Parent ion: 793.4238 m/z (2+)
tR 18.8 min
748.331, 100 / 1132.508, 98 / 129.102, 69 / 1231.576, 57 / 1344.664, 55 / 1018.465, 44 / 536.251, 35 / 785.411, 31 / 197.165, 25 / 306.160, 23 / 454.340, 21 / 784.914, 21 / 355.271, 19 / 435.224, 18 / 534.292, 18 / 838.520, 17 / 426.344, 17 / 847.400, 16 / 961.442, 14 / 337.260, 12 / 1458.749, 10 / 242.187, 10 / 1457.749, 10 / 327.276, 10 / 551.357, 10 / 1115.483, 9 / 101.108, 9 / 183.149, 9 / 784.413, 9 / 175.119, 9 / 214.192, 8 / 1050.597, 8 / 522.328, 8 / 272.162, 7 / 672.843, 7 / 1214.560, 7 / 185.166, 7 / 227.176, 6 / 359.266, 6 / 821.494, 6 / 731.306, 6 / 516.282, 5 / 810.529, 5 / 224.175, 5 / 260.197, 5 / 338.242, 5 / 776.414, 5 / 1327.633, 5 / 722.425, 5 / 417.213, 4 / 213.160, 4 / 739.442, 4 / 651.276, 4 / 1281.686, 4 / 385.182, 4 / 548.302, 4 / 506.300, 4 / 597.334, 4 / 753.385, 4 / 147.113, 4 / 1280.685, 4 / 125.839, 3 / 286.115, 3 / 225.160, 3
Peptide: KILVNGNVPDTEMR (confidence 99%)
Modified residues: none; Elemental formula: C67H116N20O22S; Theoretical neutral mass: 1584.8294 Da; Precursor mass error: +2.3 ppm; Matched intensity: 78%; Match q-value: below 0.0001; Organism: Methanococcus maripaludis; Neutral mass: 1584.833 Da
Fragment annotation: {"a1+": 101.108, "y1+": 175.119, "internal-LV-CO": 185.166, "internal-LV": 213.160, "a2+": 214.192, "b2-H2O+": 224.175, "b2-NH3+": 225.160, "internal-IL": 227.176, "b2+": 242.187, "internal-NGN": 286.115, "y2+": 306.160, "a3+": 327.276, "b3-H2O+": 337.260, "b3-NH3+": 338.242, "b3+": 355.271, "internal-VNGN": 385.182, "a4+": 426.344, "b4+": 454.340, "y4+": 536.251, "b5-NH3+": 551.357, "y5+": 651.276, "b7-NH3+": 722.425, "y6-NH3+": 731.306, "b7+": 739.442, "y6+": 748.331, "precursor-H2O++": 784.413, "precursor-NH3++": 784.914, "precursor-NH3++ M+1": 785.411, "b8-NH3+": 821.494, "b8+": 838.520, "y7+": 847.400, "y8+": 961.442, "y9+": 1018.465, "b10+": 1050.597, "y10-NH3+": 1115.483, "y10+": 1132.508, "y11-NH3+": 1214.560, "y11+": 1231.576, "b12+": 1280.685, "b12+ M+1": 1281.686, "y12-NH3+": 1327.633, "y12+": 1344.664, "y13+": 1457.749, "y13+ M+1": 1458.749}

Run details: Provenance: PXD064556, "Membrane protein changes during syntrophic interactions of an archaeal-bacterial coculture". The study's record names Nitratidesulfovibrio vulgaris str. Hildenborough and Methanococcus maripaludis S2. Experimental condition: treatment: monoculture; material: whole cells; medium: CCMA medium, anaerobic, 37 °C; time: stationary phase. Cleavage enzyme: trypsin. Instrument and fragmentation method: Orbitrap Exploris 480, HCD.